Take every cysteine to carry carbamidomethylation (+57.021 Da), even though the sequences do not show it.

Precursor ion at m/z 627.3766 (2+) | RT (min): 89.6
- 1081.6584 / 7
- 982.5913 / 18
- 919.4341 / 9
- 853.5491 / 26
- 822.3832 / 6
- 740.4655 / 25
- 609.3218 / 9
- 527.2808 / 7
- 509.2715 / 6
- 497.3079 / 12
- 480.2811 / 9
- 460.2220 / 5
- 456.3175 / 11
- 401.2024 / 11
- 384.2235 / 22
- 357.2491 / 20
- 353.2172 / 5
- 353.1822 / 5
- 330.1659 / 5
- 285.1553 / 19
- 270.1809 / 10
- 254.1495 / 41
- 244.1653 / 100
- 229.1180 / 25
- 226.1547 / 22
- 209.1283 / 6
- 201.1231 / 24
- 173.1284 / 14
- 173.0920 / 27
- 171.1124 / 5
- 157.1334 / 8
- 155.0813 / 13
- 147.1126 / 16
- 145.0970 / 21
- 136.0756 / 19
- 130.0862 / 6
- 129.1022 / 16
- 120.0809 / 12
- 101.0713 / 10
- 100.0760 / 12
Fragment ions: 147.1126: y1 | 244.1653: y2 | 357.2491: y3 | 456.3175: y4 | 740.4655: y7 | 853.5491: y8 | 982.5913: y9 | 1081.6584: y10 | 173.0920: b2 | 401.2024: b4 | 129.1022: y1-H2O | 130.0862: y1-NH3 | 226.1547: y2-H2O | 155.0813: b2-H2O | 254.1495: b3-H2O | 145.0970: a2 | 171.1124: int. GI | 173.1284: int. TV-CO | 201.1231: int. TV | 229.1180: int. VE | 270.1809: int. GIV | 285.1553: int. LNG | 330.1659: int. TVE | 384.2235: int. NGIV
ID: ATVELNGIVIPK
Match probability: 99%
Alternatives: -
Theoretical neutral mass: 1252.7391 Da; Mass error: -0.4 ppm; Cleavages seen: 8 of 11; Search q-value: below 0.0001; Residues the ladder does not order: A1-T2, N6-I8

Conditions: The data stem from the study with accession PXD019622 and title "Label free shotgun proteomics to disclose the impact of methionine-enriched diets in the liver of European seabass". The sample was prepared from Dicentrarchus labrax. Conditions of this sample: material: liver; time: 85 days of feeding. Digestion was done with trypsin. MS instrument: Q Exactive.